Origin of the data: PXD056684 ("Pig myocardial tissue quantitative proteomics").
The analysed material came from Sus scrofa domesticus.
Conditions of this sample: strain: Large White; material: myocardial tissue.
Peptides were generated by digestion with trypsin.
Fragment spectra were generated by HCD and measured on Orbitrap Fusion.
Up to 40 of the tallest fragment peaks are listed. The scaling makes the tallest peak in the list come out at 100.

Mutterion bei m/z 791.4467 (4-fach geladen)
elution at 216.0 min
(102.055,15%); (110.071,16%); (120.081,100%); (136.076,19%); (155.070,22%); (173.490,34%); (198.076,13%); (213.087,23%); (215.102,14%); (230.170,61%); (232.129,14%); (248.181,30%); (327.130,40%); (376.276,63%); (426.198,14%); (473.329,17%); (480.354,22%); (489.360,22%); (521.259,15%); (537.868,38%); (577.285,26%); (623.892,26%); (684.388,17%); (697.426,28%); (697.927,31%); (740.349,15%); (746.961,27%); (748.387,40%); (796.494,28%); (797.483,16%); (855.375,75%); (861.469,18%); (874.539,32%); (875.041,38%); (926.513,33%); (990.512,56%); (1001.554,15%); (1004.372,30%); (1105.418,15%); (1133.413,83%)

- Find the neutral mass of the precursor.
  Take the m/z, subtract 1.00728, multiply what remains by 4, and you get 3161.758 Da.

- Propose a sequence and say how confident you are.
  [TMT6plex]-GM[Oxidation]SLNLEPDNVGVVVFGN[Deamidated]DK[TMT6plex]LIK[TMT6plex] (confidence 98%)

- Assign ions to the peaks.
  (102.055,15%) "imm. E"; (110.071,16%) "none"; (120.081,100%) "imm. F"; (136.076,19%) "none"; (155.070,22%) "none"; (173.490,34%) "none"; (198.076,13%) "none"; (213.087,23%) "internal PD"; (215.102,14%) "none"; (230.170,61%) "intact tag"; (232.129,14%) "none"; (248.181,30%) "none"; (327.130,40%) "internal PDN"; (376.276,63%) "y1"; (426.198,14%) "internal PDNV"; (473.329,17%) "none"; (480.354,22%) "y4++"; (489.360,22%) "y2"; (521.259,15%) "b3"; (537.868,38%) "y5++"; (577.285,26%) "none"; (623.892,26%) "y7++"; (684.388,17%) "b5-CH4SO"; (697.426,28%) "y8++"; (697.927,31%) "y8++ 13C"; (740.349,15%) "none"; (746.961,27%) "y9++"; (748.387,40%) "b5"; (796.494,28%) "y10++"; (797.483,16%) "none"; (855.375,75%) "none"; (861.469,18%) "b6"; (874.539,32%) "y12++"; (875.041,38%) "y12++ 13C"; (926.513,33%) "b7-CH4SO"; (990.512,56%) "b7"; (1001.554,15%) "none"; (1004.372,30%) "none"; (1105.418,15%) "none"; (1133.413,83%) "none"

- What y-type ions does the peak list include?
  y1, y2, y4, y5, y7, y8, y9, y10 and y12.

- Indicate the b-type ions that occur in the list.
  b3, b5, b6 and b7.

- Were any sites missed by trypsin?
  The missed-cleavage count is 1, with no cut after K20.

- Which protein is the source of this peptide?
  ATP synthase F(1) complex subunit alpha, mitochondrial (ATP5F1A, P80021), residues 104 to 126; number of other genes with the same peptide: 5.